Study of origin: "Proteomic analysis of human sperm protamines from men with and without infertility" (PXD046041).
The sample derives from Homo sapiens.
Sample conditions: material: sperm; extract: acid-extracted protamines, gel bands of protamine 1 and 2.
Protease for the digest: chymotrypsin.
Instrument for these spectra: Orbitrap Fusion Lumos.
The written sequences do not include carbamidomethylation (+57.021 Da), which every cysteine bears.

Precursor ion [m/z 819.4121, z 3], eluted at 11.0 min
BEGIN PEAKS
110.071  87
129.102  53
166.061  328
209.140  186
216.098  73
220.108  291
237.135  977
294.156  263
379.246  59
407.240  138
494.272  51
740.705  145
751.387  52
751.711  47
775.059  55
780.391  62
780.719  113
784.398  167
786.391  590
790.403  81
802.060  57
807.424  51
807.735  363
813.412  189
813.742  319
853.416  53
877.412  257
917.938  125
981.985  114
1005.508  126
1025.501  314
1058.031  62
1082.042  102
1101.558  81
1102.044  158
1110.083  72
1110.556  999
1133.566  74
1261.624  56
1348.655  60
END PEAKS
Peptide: VHGLSKEQASASGAQKGRTQGGSQS
Chance of being right: 0.90
Chemical formula: C98H166N36O38
Explained intensity: 74%
Bond coverage: 12 of 24
Neutral mass: 2455.214 Da
Stretches of unproven order: Q8-A11, G13-A14, G17-S25
Assigned peaks:
1110.556,y23^2
237.135,b2
786.391,y24^3
813.742,parent-NH3^3
1025.501,y21^2
294.156,b3
877.412,y9
813.412,parent-H2O^3
209.140,a2
1102.044,y23-NH3^2
740.705,y23^3
407.240,b4
1005.508,y10
917.938,y19^2
981.985,y20^2
1082.042,y22^2
110.071,imm H
1133.566,y11
216.098,y2-H2O
1348.655,y14
379.246,a4
1261.624,y13
853.416,y18^2
494.272,b5